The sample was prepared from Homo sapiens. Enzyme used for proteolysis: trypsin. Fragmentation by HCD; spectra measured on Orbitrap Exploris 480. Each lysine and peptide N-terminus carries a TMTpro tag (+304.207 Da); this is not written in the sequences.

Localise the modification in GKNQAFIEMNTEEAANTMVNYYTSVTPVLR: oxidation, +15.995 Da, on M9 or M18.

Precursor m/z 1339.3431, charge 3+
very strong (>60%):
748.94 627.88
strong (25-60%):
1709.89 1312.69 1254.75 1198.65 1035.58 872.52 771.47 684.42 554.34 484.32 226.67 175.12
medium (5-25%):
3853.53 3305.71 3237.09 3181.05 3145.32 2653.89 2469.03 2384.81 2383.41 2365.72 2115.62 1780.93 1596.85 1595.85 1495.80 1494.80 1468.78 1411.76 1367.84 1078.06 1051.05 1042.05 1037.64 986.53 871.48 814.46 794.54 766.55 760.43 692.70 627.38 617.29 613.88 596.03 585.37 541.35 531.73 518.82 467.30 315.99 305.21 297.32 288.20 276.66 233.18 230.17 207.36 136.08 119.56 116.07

GKNQAFIEMNTEEAANTM[Oxidation]VNYYTSVTPVLR, with M18 as the site. M18 fits b10²⁺ at 871.48, b12²⁺ at 986.53 and b13²⁺ at 1051.05; the alternative, M9, fails to.

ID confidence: almost certain, 99%
Peak annotations: Imm-Y at 136.08, y1 at 175.12, y2 at 288.20, tag ion at 305.21, y4-NH3 at 467.30, y4 at 484.32, b4²⁺ at 518.82, b5²⁺ at 554.34, y5 at 585.37, b6²⁺ at 627.88, b7²⁺ at 684.42, b8²⁺ at 748.94, a2 at 766.55, y7 at 771.47, b2 at 794.54, b9²⁺ at 814.46, b10²⁺ at 871.48, y8 at 872.52, b12²⁺ at 986.53, y9 at 1035.58, b13-H2O²⁺ at 1042.05, b13²⁺ at 1051.05, b14-NH3²⁺ at 1078.06, y10 at 1198.65, b6 at 1254.75, y11 at 1312.69, b7 at 1367.84, y12 at 1411.76, y13-CH4SO at 1494.80, y13-CH4SO 13C at 1495.80, y14-CH4SO at 1595.85, y14-CH4SO 13C at 1596.85, y15-CH4SO at 1709.89, y16-CH4SO at 1780.93